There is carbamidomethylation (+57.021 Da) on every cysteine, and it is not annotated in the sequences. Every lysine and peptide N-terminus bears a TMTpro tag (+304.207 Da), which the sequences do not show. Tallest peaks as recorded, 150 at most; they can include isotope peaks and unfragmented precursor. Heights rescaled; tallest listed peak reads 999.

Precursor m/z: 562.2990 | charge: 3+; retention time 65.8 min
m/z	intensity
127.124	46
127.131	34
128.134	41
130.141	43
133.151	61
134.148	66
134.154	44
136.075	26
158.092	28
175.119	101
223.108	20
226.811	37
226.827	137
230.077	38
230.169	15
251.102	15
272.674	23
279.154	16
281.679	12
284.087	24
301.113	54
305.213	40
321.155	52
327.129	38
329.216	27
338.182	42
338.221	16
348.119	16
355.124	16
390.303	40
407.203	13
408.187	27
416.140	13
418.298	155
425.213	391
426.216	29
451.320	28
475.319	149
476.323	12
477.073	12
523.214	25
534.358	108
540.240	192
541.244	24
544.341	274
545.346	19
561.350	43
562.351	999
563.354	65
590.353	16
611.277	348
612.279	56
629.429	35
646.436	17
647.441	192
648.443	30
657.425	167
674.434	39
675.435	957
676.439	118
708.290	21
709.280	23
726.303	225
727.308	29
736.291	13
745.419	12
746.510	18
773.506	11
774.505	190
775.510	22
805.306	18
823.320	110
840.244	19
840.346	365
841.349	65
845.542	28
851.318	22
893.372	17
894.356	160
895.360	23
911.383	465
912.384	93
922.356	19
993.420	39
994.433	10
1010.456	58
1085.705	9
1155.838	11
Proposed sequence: IGSLVANDADSYR 0.99
Mods: only the fixed ones
Monoisotopic mass: 1683.8753 Da
Matched intensity: 77%
Bond coverage: 11 of 12
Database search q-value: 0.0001
Precursor neutral mass: 1683.875 Da
Residues whose order the peaks leave open: S3-L4
Fragment assignments:
675.435	b4
911.383	y8
425.213	y3
840.346	y7
611.277	y5
544.341	b3-H2O
726.303	y6
540.240	y4
647.441	a4
774.505	b5
657.425	b4-H2O
894.356	y8-NH3
418.298	b1
475.319	b2
676.439	b4 13C
823.320	y7-NH3
534.358	a3
175.119	y1
912.384	y8 13C
134.148	tag reporter
841.349	y7 13C
133.151	tag reporter
1010.456	y9
612.279	y5 13C
301.113	internal AND
321.155	y2-NH3
127.124	tag reporter
134.154	tag reporter
130.141	tag reporter
338.182	y2
128.134	tag reporter
305.213	tag ion
390.303	a1
993.420	y9-NH3
230.077	internal ND
127.131	tag reporter
648.443	a4 13C
727.308	y6 13C
426.216	y3 13C
158.092	y1-NH3
845.542	b6
408.187	y3-NH3
136.075	imm(Y)
523.214	y4-NH3
541.244	y4 13C
895.360	y8-NH3 13C
709.280	y6-NH3
775.510	b5 13C
708.290	y6-H2O
223.108	internal SY-CO
545.346	b3-H2O 13C
746.510	a5
893.372	y8-H2O
251.102	internal SY
416.140	internal NDAD
407.203	y3-H2O
476.323	b2 13C

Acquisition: The protease used was trypsin. Mass spectrometer used: Orbitrap Fusion Lumos.